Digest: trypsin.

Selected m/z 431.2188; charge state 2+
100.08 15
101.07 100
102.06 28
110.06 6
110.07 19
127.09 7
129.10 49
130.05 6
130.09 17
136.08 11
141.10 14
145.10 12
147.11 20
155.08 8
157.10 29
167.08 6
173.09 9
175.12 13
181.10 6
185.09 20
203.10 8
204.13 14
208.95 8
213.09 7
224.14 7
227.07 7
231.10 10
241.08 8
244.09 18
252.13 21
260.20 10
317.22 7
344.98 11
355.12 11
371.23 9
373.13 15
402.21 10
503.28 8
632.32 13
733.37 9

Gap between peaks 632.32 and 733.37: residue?
The peaks are 101.05 apart, matching threonine (T) with residue mass 101.05.

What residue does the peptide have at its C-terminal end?
Lysine, K.

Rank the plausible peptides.
[Carbamidomethyl]-ATEDQLK 0.85

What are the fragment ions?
{"a1": 101.07, "immonium E": 102.06, "y1-H2O": 129.10, "y1-NH3": 130.09, "y1": 147.11, "y2": 260.20, "int(EDQ-H2O)": 355.12, "y3-NH3": 371.23, "int(EDQ)": 373.13, "y4": 503.28, "y5": 632.32, "y6": 733.37}

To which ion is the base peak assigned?
The ion a1 accounts for m/z 101.07: the first residue (A), charge 1+, minus CO.